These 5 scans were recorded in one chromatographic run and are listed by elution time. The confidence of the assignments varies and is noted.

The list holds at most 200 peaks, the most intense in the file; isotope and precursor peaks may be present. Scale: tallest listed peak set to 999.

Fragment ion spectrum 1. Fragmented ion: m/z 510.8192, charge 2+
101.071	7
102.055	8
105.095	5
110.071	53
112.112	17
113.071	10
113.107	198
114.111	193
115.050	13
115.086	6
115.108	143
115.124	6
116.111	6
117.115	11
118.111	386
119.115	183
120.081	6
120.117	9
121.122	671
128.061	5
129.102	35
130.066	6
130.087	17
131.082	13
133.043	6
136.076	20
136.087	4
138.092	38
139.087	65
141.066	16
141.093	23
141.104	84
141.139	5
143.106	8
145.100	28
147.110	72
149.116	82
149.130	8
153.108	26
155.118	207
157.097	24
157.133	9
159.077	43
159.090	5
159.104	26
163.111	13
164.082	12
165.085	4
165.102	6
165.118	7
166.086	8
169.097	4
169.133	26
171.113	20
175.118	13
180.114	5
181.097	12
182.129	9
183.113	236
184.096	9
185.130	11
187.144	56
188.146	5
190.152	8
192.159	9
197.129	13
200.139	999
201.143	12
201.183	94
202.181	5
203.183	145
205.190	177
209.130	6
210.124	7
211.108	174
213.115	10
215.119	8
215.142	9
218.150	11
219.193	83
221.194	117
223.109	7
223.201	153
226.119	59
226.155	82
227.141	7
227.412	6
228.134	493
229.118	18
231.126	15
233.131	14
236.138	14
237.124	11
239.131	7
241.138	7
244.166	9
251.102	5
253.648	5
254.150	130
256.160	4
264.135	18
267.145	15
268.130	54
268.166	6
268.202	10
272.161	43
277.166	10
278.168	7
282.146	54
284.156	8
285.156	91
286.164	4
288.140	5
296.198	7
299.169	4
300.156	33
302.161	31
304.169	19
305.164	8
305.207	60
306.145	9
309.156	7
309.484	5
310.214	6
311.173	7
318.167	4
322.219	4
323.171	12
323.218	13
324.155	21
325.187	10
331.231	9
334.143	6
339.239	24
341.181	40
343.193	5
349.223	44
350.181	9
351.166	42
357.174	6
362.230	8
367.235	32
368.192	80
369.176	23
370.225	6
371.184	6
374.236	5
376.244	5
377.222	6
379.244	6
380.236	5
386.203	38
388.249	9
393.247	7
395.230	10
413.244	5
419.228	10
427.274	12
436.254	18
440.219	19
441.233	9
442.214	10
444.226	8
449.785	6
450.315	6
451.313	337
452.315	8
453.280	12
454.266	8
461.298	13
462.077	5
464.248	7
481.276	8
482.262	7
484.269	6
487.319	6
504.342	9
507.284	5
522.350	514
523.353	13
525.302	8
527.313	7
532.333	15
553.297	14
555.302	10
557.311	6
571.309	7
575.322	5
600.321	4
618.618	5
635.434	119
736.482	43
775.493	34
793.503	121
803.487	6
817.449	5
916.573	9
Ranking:
1. NLGTIAK[iTRAQ8plex] [95%]
Peaks accounted for: 200.14 a2, 121.12 reporter, 522.35 y2, 228.13 b2, 118.11 reporter, 451.31 y1, 113.11 reporter, 114.11 reporter, 119.12 reporter, 211.11 b2-NH3, 115.11 reporter, 254.15 int(LGT-H2O), 793.50 y5, 635.43 y3, 285.16 b3, 368.19 b4-H2O, 268.13 b3-NH3, 272.16 int(LGT), 736.48 y4, 159.08 int(GT), 386.20 b4, 775.49 y5-H2O, 369.18 b4-NH3, 171.11 int(LG), 141.07 int(GT-H2O), 267.15 b3-H2O, 553.30 b6-NH3, 523.35 y2 13C, 131.08 int(GT-CO), 201.14 a2 13C, 117.12 reporter, 388.25 y5-H2O 2+, 120.12 reporter, 504.34 y2-H2O, 481.28 b5-H2O, 452.32 y1 13C, 482.26 b5-NH3, 210.12 b2-H2O, 116.11 reporter, 343.19 int(GTIA)

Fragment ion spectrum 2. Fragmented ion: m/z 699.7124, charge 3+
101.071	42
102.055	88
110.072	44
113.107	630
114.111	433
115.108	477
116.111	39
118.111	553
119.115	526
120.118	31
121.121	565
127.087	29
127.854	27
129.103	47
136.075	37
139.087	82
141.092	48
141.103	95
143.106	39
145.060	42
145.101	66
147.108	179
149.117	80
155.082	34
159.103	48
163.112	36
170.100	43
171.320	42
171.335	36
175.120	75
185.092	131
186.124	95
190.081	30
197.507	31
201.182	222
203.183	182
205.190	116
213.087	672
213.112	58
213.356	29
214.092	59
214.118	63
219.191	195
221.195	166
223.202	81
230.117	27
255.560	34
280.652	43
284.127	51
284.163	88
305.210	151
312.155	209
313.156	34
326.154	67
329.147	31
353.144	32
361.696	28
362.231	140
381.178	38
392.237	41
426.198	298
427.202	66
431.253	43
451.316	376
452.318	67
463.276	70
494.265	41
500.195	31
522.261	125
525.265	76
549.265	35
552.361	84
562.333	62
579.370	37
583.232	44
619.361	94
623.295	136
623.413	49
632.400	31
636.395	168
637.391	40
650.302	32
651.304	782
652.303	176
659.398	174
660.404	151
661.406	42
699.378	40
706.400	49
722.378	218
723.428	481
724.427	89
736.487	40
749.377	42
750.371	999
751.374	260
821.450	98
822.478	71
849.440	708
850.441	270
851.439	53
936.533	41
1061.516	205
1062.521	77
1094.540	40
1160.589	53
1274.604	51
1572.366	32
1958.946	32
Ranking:
1. [iTRAQ8plex]-GC[Carbamidomethyl]EVVPDVNVSGQK[iTRAQ8plex] with an M+1 precursor [99%]
Peaks accounted for: 750.37 b4, 651.30 b3, 849.44 b5, 213.09 int(PD), 113.11 reporter, 121.12 reporter, 118.11 reporter, 119.12 reporter, 723.43 y4, 115.11 reporter, 114.11 reporter, 451.32 y1, 426.20 int(PDVN), 850.44 b5 13C, 751.37 b4 13C, 722.38 a4, 312.16 int(VPD), 1061.52 b7, 652.30 b3 13C, 636.40 y3, 305.21 cleaved tag, 362.23 b1, 185.09 int(PD-CO), 522.26 b2, 821.45 a5, 186.12 int(VN-CO), 619.36 y3-NH3, 724.43 y4 13C, 102.06 immonium E, 1062.52 b7 13C, 525.27 int(PDVNV), 452.32 y1 13C, 427.20 int(PDVN) 13C, 214.12 int(VN), 214.09 int(PD) 13C, 1160.59 b8, 851.44 b5 13C2, 706.40 y4-NH3, 145.06 int(SG), 101.07 immonium Q, 936.53 y6, 494.27 a2, 699.38 prec 3+, 116.11 reporter, 579.37 y2, 313.16 int(VPD) 13C, 120.12 reporter

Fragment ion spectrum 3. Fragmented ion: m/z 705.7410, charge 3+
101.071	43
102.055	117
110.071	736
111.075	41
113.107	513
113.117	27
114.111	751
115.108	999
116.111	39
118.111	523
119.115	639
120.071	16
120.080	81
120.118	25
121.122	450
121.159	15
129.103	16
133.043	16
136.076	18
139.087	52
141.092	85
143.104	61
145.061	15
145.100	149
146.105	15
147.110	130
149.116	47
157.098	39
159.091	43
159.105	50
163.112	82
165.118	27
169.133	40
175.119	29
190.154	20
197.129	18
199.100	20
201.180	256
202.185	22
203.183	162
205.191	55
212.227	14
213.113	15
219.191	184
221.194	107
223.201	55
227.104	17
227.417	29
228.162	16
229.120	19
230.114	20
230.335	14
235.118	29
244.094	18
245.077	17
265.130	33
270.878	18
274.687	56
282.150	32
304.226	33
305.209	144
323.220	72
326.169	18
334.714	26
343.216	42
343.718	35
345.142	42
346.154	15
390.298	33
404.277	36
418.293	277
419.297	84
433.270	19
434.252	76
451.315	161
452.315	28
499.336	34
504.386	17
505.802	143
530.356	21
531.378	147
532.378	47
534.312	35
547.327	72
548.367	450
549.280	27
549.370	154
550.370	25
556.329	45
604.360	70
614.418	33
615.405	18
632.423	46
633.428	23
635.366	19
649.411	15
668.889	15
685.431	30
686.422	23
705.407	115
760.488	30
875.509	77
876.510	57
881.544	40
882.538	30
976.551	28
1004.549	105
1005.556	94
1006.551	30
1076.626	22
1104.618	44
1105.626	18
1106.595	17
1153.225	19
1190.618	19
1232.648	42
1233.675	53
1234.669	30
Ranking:
1. [iTRAQ8plex]-LLTQDEVEPVHPK[iTRAQ8plex] with an M+2 precursor [99%]
Peaks accounted for: 115.11 reporter, 114.11 reporter, 110.07 immonium H, 119.12 reporter, 118.11 reporter, 113.11 reporter, 548.37 y2, 121.12 reporter, 418.29 b1, 451.32 y1, 549.37 y2 13C, 531.38 b2, 305.21 cleaved tag, 505.80 y6 2+, 102.06 immonium E, 1004.55 b6, 1005.56 b6 13C, 419.30 b1 13C, 875.51 b5, 876.51 b5 13C, 274.69 y2 2+, 532.38 b2 13C, 632.42 b3, 101.07 immonium Q, 343.22 y3 2+, 1232.65 b8, 111.08 immonium H 13C, 881.54 y5, 169.13 int(PV-CO), 116.11 reporter, 343.72 y3 2+ 13C, 390.30 a1, 614.42 b3-H2O, 685.43 y3, 760.49 b4, 1006.55 b6 13C2, 235.12 int(HP), 976.55 a6, 452.32 y1 13C, 113.12 reporter, 550.37 y2 13C2, 120.12 reporter, 633.43 b3 13C, 530.36 y2-H2O, 230.11 int(TQ), 326.17 int(VEP), 197.13 int(PV), 245.08 int(DE)

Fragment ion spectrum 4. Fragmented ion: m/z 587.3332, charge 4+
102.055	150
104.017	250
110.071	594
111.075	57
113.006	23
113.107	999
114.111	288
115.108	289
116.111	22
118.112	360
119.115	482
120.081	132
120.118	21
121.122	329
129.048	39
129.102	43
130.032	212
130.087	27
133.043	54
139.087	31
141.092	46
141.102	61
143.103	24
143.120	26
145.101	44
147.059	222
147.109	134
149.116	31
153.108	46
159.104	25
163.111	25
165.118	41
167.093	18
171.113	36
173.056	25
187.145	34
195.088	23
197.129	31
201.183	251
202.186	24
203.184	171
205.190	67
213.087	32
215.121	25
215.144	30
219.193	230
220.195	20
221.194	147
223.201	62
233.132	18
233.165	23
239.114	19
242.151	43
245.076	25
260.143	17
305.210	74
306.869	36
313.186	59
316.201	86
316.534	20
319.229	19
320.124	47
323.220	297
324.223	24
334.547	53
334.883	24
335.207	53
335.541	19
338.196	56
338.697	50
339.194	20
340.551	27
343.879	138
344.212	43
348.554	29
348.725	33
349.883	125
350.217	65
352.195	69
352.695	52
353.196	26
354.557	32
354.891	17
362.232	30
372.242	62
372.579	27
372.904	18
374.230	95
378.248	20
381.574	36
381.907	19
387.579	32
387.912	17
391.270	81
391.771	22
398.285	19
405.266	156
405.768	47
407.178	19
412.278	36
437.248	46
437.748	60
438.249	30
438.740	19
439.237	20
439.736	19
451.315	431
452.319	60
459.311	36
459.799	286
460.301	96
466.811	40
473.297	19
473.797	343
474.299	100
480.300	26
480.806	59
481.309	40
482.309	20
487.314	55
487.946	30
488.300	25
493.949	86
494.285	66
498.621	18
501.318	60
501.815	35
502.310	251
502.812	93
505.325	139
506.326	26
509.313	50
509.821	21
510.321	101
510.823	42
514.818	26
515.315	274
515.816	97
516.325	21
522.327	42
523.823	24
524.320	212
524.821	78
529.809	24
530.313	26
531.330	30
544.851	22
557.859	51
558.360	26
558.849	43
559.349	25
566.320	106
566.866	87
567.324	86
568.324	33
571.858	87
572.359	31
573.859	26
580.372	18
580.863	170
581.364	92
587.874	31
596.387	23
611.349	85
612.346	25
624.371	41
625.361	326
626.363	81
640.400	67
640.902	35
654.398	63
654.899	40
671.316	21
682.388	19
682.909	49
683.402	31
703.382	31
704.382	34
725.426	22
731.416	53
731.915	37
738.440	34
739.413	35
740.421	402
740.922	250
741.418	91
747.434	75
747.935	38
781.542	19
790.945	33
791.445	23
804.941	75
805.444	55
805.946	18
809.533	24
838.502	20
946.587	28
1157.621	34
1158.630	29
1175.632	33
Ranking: unassigned

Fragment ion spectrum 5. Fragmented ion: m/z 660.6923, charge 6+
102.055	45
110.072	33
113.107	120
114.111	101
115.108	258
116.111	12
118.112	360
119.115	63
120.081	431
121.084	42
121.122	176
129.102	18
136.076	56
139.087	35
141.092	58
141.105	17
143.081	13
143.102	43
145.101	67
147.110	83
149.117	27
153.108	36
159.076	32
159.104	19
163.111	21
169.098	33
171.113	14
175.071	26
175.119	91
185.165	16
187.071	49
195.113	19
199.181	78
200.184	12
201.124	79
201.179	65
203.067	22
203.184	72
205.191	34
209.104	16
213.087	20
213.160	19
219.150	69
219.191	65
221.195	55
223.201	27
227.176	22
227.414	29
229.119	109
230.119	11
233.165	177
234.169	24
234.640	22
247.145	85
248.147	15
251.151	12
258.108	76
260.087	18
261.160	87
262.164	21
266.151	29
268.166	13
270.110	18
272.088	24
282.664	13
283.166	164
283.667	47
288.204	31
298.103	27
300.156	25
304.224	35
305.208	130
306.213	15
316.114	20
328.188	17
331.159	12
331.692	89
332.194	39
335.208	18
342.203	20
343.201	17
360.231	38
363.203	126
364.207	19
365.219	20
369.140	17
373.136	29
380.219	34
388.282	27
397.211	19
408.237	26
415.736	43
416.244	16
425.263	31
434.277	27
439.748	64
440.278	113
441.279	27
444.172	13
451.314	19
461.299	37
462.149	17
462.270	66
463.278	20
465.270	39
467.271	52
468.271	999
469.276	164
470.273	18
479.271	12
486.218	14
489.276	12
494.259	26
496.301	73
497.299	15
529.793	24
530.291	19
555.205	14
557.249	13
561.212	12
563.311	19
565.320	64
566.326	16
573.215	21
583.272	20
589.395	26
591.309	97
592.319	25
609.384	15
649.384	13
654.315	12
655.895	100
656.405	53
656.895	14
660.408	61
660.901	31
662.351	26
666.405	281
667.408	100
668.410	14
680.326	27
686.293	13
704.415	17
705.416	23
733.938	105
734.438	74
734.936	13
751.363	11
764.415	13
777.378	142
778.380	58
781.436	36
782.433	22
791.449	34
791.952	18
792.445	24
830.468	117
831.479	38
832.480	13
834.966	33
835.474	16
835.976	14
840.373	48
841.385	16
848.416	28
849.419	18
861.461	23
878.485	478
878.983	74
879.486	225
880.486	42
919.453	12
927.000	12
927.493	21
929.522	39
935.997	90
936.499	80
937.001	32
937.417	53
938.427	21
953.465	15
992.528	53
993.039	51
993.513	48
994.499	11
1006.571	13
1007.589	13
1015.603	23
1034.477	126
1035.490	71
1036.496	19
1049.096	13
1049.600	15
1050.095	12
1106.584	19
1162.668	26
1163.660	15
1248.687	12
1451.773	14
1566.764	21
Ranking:
1. [iTRAQ8plex]-YPPPAVEADAADIVFLIDSSDGVK[iTRAQ8plex]PDGIAHIR with an M+2 precursor [99%]
Peaks accounted for: 468.27 b1, 878.49 y8, 118.11 reporter, 666.41 y6, 115.11 reporter, 879.49 y8 13C, 233.17 int(FL-CO), 121.12 reporter, 469.28 b1 13C, 363.20 int(PPPA), 113.11 reporter, 830.47 b5, 440.28 a1, 229.12 int(VE), 733.94 y11 2+, 114.11 reporter, 655.90 y9 2+, 667.41 y6 13C, 591.31 int(PPPAVE), 175.12 y1, 936.00 y15 2+, 261.16 int(FL), 247.15 int(VF), 936.50 y15 2+ 13C, 201.12 int(VE-CO), 199.18 int(LI-CO), 258.11 int(ADA), 734.44 y11 2+ 13C, 496.30 y4, 219.15 int(VF-CO), 462.27 int(PPPAV), 439.75 y8 2+, 565.32 b2, 119.12 reporter, 136.08 immonium Y, 992.53 y16 2+, 187.07 int(AD), 102.06 immonium E, 880.49 y8 13C2, 929.52 b6, 781.44 y7, 791.45 y12 2+, 834.97 y13 2+, 110.07 immonium H, 169.10 int(PA), 159.08 int(AD-CO), 937.00 y15 2+ 13C2, 425.26 y3, 288.20 y2, 266.15 int(PPA), 373.14 int(DAAD), 441.28 a1 13C, 298.10 int(EAD-H2O), 494.26 int(PPAVE), 589.40 int(GVK[iTRAQ8plex]), 175.07 int(SS), 408.24 y3-NH3, 300.16 int(AVE), 234.17 int(FL-CO) 13C, 705.42 y10 2+, 861.46 y8-NH3, 203.07 int(DS), 782.43 y7 13C, 227.18 int(LI), 262.16 int(FL) 13C, 927.49 y15-NH3 2+, 365.22 int(PPAV), 213.09 int(PD), 342.20 int(LID), 316.11 int(EAD), 463.28 int(PPPAV) 13C, 583.27 int(PAVEAD), 195.11 int(PP), 364.21 int(PPPA) 13C, 213.16 int(IV), 260.09 int(SDG), 791.95 y12 2+ 13C, 270.11 int(PDG), 328.19 int(DIV), 185.17 int(IV-CO), 566.33 b2 13C, 835.47 y13 2+ 13C, 209.10 int(AH), 1049.60 y17 2+ 13C, 248.15 int(VF) 13C, 609.38 y5, 668.41 y6 13C2, 171.11 int(AV), 835.98 y13 2+ 13C2, 734.94 y11 2+ 13C2, 649.38 y6-NH3, 268.17 int(PAV), 143.08 int(AA), 1049.10 y17 2+, 764.42 y7-NH3, 251.15 int(HI), 116.11 reporter, 479.27 y4-NH3, 927.00 y15-H2O 2+, 200.18 int(LI-CO) 13C, 1050.10 y17 2+ 13C2

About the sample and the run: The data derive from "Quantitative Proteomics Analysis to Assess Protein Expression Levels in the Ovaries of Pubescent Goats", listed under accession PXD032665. The sample under study is from Capra hircus. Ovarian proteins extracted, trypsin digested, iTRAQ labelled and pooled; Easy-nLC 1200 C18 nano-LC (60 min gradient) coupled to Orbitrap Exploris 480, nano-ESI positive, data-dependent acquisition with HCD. Sample details: strain: Anhui white goat; material: ovary; itraq mix: prepubertal and pubertal ovaries. Digestion enzyme: trypsin.